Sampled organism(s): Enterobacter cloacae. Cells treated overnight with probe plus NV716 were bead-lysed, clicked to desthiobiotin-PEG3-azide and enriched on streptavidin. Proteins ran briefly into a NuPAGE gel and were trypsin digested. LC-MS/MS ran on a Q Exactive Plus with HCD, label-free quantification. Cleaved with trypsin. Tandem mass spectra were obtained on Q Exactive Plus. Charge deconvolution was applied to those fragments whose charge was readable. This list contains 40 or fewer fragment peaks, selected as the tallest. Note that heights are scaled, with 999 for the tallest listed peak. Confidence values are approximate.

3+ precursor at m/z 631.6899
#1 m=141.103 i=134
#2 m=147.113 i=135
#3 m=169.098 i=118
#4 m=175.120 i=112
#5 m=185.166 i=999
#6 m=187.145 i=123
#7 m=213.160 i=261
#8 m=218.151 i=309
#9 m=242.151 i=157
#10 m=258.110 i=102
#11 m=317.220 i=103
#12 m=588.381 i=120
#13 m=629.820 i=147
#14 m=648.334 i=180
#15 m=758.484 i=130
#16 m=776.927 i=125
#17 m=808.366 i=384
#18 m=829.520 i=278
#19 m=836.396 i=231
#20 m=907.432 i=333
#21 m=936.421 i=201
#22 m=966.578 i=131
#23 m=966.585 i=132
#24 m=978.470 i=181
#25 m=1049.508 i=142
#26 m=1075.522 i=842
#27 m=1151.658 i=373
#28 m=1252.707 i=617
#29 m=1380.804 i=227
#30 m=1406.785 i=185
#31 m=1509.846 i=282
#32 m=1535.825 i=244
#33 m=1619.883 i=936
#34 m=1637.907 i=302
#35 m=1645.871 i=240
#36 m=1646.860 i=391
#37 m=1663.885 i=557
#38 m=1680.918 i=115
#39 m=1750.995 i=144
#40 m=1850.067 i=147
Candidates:
#1 VIQEK[Carbamyl]TGGAHAAVVTAVAK: 90%
Molecular formula: C82H141N25O26
Calculated mass: 1892.0480 Da
Cleavages seen: 11 of 18
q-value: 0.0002
Precursor neutral mass: 1892.048 Da
Residues the ladder does not order: V1-I2, E4-K5, G7-A9, A12-V13, V14-A16
Interpreted peaks: 147.113 y1, 218.151 y2, 317.220 y3, 588.381 y6, 758.484 y8, 829.520 y9, 966.578 y10, 1151.658 y13, 1252.707 y14, 776.927 y16^2, 1680.918 y17, 213.160 b2, 1406.785 y15-NH3, 1535.825 y16-NH3, 1663.885 y17-NH3, 185.166 a2, 242.151 int(IQ), 258.110 int(QE)